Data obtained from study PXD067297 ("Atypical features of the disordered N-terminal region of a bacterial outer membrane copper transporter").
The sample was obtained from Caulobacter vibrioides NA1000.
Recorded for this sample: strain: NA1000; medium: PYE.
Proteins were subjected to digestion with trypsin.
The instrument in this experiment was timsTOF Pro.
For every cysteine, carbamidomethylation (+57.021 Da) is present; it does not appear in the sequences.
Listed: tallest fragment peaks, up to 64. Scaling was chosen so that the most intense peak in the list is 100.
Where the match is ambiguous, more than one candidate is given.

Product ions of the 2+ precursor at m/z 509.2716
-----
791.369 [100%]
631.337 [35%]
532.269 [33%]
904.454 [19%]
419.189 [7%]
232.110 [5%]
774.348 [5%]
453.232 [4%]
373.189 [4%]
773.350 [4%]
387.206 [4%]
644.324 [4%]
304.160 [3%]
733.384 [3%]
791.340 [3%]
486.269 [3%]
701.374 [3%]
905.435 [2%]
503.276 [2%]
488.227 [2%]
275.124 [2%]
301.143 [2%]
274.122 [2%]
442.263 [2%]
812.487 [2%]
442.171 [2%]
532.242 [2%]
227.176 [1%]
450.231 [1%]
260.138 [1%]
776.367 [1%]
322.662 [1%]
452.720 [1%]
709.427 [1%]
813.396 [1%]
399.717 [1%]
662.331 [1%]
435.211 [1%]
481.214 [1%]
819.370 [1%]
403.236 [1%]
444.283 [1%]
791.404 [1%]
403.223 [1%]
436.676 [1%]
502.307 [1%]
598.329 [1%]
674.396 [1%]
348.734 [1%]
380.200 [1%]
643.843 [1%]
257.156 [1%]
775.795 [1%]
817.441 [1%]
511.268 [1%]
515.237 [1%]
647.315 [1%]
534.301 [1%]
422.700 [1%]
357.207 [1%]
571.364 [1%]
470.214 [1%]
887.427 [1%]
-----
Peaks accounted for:
304.160  y2 +RE
419.189  y3 +D
532.269  y4 +L
631.337  y5 +V
791.369  y6 +C
904.454  y7 +L
227.176  b2 +IL
387.206  b3 +C
486.269  b4 +V
515.237  y4-NH3
773.350  y6-H2O
774.348  y6-NH3
887.427  y7-NH3
274.122  int(LC)
373.189  int(LCV)
Best candidate: ILCVLDRE, probability 99%
Monoisotopic mass: 1016.5325 Da | Bonds covered: 6 of 7 | Cleavage: one end was not made by the enzyme | Residues whose order the peaks leave open: R7-E8